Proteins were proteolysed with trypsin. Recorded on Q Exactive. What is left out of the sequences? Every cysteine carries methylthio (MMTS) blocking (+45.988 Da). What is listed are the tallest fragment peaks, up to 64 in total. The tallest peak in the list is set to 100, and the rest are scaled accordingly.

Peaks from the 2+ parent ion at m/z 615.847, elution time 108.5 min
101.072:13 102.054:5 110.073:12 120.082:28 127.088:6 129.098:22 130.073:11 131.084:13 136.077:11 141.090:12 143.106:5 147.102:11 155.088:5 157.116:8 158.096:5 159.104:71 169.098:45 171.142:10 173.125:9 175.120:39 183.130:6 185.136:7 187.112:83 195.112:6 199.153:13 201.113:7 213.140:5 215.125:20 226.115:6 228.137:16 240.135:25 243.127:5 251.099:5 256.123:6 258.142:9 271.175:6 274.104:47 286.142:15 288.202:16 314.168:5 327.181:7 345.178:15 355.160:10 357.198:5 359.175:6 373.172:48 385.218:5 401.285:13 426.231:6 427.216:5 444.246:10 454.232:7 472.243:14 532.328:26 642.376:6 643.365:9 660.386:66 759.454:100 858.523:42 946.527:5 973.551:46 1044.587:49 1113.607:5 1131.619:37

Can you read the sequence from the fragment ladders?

The precursor appears at m/z 615.847 with charge 2+; its neutral mass is 1229.679 Da.

y series read C-terminus first; origin at water plus a proton (19.018):
y1 175.120: +156.102 = R
y2 288.202: +113.082 = L/I
y3 401.285: +113.083 = L/I
y4 532.328: +131.043 = M
y5 660.386: +128.058 = Q
y6 759.454: +99.068 = V
y7 858.523: +99.069 = V
y8 973.551: +115.028 = D
y9 1044.587: +71.036 = A
y10 1131.619: +87.032 = S
Difference between MH+ and the last y ion: 99.07 = V

Reading from the N-terminal end, the b series starts at a proton (1.007):
b? 258.142: +257.135 = a gap (could be A + W, or E + K, or R + T, in either order)
b? 373.172: +115.030 = D
b? 472.243: +99.071 = V

This spectrum was matched to VSADVVQMLLR, which has a computed mass of 1229.680 Da. Telling L from I takes more than these masses.

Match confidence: firm
Assigned peaks: {"101.072": "Imm-Q", "169.098": "b2-H2O", "175.120": "y1", "240.135": "b3-H2O", "258.142": "b3", "271.175": "y2-NH3", "274.104": "internal-SAD", "286.142": "internal-ADV", "288.202": "y2", "314.168": "internal-DVV", "345.178": "a4", "355.160": "b4-H2O", "359.175": "internal-VQM", "373.172": "b4", "401.285": "y3", "444.246": "a5", "454.232": "b5-H2O", "472.243": "b5", "532.328": "y4", "643.365": "y5-NH3", "660.386": "y5", "759.454": "y6", "858.523": "y7", "973.551": "y8", "1044.587": "y9", "1113.607": "y10-H2O", "1131.619": "y10"}